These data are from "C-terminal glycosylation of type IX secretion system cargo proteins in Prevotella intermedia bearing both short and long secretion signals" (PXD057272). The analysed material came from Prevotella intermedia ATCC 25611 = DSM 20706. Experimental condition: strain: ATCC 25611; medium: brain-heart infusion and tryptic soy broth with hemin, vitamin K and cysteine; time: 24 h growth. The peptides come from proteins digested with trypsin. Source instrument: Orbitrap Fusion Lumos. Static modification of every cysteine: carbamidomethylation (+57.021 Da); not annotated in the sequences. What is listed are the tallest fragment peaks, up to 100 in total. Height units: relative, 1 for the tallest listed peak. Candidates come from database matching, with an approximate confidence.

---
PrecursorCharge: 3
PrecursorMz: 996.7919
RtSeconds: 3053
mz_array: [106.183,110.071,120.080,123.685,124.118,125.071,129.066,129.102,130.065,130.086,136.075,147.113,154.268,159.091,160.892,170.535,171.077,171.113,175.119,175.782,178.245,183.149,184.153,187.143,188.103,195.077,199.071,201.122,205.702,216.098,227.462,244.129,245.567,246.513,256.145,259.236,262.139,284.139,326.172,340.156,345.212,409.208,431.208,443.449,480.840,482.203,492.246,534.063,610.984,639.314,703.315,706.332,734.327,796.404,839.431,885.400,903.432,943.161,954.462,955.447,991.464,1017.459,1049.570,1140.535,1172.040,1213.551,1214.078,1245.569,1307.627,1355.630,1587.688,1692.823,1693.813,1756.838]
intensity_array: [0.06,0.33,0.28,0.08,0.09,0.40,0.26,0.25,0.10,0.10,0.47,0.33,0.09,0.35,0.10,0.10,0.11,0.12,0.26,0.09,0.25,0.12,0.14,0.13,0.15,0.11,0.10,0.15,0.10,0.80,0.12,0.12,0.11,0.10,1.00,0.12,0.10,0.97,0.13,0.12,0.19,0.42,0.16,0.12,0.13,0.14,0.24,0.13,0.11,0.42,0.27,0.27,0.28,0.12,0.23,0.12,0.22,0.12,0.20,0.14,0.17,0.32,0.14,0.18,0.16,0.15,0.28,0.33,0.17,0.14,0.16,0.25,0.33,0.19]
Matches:
#1 TNPWFSSQFHPEASSGPIDTVFM[Oxidation]FDK (0.90)
PTMs: oxidation on M23; Mass error: +3.4 ppm; Explained intensity: 42%; Cleavages seen: 9 of 25; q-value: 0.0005; From protein: Carbamoyl phosphate synthase small chain (carA, A0A2D3LLD8); Location: 327-352; Organism: Prevotella intermedia; Measured neutral mass: 2987.354 Da; Order not fixed by the main ion series: T1-N2, P3-W4, S6-H10, P11-D19, T20-V21, F22-M23
Assignments: imm(H) 110.071, imm(F) 120.080, y1-H2O 129.102, y1-NH3 130.086, y1 147.113, imm(W) 159.091, a2 188.103, b2-NH3 199.071, b2 216.098, y2-H2O 244.129, y2 262.139, internal-PID 326.172, y3 409.208, internal-PWF 431.208, b4-NH3 482.203, y4-CH4SO 492.246, y5-CH4SO 639.314, y5 703.315, y7-CH4SO 839.431, y7 903.432, y8-CH4SO 954.462, y21++ 1172.040, y22++ 1245.569, y12-NH3 1355.630, y16-CH4SO 1692.823, y16-CH4SO M+1 1693.813, y16 1756.838